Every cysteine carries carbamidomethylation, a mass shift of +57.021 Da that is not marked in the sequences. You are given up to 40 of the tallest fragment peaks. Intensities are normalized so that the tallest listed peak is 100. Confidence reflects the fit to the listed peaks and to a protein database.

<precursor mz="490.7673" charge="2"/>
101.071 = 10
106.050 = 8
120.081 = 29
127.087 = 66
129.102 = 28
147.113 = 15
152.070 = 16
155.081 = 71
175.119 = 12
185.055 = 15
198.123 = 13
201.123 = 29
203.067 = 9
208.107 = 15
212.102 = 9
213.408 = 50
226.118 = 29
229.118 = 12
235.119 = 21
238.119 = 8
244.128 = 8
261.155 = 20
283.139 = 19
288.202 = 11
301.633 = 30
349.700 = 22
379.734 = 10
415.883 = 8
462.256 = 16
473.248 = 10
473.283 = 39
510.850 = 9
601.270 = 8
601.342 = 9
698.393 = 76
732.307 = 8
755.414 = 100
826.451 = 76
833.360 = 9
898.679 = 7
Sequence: GPAGPAGVAGAR (prob. 0.99)
Modified residues: none
Monoisotopic mass: 979.5199 Da
Precursor mass error: +0.1 ppm
Matched intensity: 59%
Bond coverage: 7 of 11
Source protein: Collagen alpha-1(II) chain (col1a1.L, A0A1L8ESC0)
Species: Xenopus laevis
Peaks accounted for: 127.087 = a2, 155.081 = b2, 175.119 = y1, 198.123 = a3, 208.107 = b3-H2O, 226.118 = b3, 283.139 = b4, 349.700 = y8 2+, 462.256 = y11 2+, 473.283 = y5, 601.342 = y7, 698.393 = y8, 755.414 = y9, 826.451 = y10

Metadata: The origin of the sample is Xenopus laevis. The study characterises the protein composition of calvaria (frontoparietal) bone from metamorphic Xenopus laevis tadpoles, to compare variation between sister proteins produced by gene duplication. Bone matrix proteins were extracted sequentially with guanidine (E1) and then EDTA (E2) and analysed by shotgun proteomics. Sample details: material: calvaria bone (frontoparietal); time: stage NF60 (metamorphic tadpole). Digestion of the proteins employed trypsin. The instrument in this experiment was Q Exactive HF-X; ions were fragmented by HCD.